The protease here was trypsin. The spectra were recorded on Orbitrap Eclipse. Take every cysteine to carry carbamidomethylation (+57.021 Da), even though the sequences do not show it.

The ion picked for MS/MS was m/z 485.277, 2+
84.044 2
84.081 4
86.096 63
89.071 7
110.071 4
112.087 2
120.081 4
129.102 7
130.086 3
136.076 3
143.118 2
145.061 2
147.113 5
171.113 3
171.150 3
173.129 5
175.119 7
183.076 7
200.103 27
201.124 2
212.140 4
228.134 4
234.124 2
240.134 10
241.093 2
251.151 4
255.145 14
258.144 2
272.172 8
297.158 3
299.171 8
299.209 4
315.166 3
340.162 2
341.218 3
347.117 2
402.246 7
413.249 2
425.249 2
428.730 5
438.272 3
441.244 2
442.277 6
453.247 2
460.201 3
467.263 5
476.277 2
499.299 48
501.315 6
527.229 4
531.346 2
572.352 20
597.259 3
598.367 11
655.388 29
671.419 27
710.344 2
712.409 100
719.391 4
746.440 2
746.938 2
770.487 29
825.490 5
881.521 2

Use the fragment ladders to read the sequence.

The precursor m/z of 485.277 at charge 2+ translates to a neutral mass of 968.539 Da.

y ladder (C-terminus first), start = water + proton (19.018):
y1 175.119: +156.101 = R
y2 272.172: +97.053 = P
y4 442.277: +170.105 = a gap consistent with A + V, or G + L/I
y5 499.299: +57.022 = G
y6 598.367: +99.068 = V
y7 655.388: +57.021 = G
y8 712.409: +57.021 = G
y9 825.490: +113.081 = L/I
Difference between MH+ and the last y ion: 144.06 = a gap consistent with G + S

b series read N-terminus first; origin at a proton (1.007):
b2 145.061: +144.054 = a gap consistent with G + S
b3 258.144: +113.083 = L/I
b4 315.166: +57.022 = G

Partial sequence: {144.054}LGGVG{170.105}PR. Leu and Ile weigh the same, so both are written L.

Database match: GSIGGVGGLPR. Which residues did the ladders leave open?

GS weighs 144.053, for the gap of 144.054.
GL weighs 170.106, for the gap of 170.105.
The whole peptide comes to 968.540 Da, against 968.539 measured.

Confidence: 99%
Annotation: 175.119 [y1]; 272.172 [y2]; 442.277 [y4]; 499.299 [y5]; 598.367 [y6]; 655.388 [y7]; 712.409 [y8]; 825.490 [y9]; 413.249 [y9^2]; 145.061 [b2]; 258.144 [b3]; 315.166 [b4]; 255.145 [y2-NH3]; 425.249 [y4-NH3]; 240.134 [b3-H2O]; 297.158 [b4-H2O]; 453.247 [b6-H2O]; 476.277 [prec-H2O^2]; 143.118 [internal IG-CO]; 171.113 [internal IG]; 173.129 [internal SI-CO]; 201.124 [internal SI]; 228.134 [internal IGG]; 86.096 [Imm-L/I]; 112.087 [Imm-R-NH3]
Another precursor seems to contribute: AQVVAVGLGR, charge 2, m/z 485.30; its peaks: 200.103 [b2]; 299.171 [b3]; 402.246 [y4]; 501.315 [y5]; 572.352 [y6]; 671.419 [y7]; 770.487 [y8]